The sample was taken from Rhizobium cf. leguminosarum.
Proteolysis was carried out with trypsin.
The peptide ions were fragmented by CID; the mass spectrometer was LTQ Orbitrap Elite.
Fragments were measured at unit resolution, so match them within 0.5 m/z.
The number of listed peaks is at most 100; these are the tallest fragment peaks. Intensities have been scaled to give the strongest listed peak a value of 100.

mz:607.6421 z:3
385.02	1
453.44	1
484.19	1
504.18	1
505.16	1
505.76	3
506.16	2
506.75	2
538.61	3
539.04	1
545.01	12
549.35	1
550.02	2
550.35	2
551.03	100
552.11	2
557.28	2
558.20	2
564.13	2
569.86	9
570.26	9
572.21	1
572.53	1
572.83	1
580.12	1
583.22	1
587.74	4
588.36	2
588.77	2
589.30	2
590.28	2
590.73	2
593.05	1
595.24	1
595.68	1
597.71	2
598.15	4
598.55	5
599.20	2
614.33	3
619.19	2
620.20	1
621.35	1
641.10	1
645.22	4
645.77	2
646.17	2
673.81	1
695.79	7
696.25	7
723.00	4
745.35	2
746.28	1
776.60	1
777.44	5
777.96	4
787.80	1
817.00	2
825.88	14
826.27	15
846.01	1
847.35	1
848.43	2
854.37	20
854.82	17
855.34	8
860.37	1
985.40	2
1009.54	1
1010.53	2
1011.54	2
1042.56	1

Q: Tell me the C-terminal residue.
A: K, lysine.

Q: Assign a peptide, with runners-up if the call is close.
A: IGPYTDDKADMGPLVTK - very high

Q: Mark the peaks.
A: 557.28: y5; 614.33: y6; 745.35: y7; 587.74: y11(2+); 695.79: y13(2+); 777.44: y14(2+); 826.27: y15(2+); 551.03: y15(3+); 854.37: y16(2+); 570.26: y16(3+); 545.01: y15-18(3+); 746.28: y7 iso1

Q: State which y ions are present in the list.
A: y5, y6, y7, y11, y13, y14, y15 and y16.

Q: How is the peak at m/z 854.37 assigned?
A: What appears at m/z 854.37 is y16(2+), namely the last 16 residues (GPYTDDKADMGPLVTK), charge 2+.

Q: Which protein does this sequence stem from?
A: methylmalonate-semialdehyde dehydrogenase (CoA acylating) (A4A59_20370, A0A154IHR6, Rhizobium leguminosarum), residues 311 to 327 (not unique: other genes encoding it, 16).

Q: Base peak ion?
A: That's y15(3+) at m/z 551.03, in other words the last 15 residues (PYTDDKADMGPLVTK), charge 3+.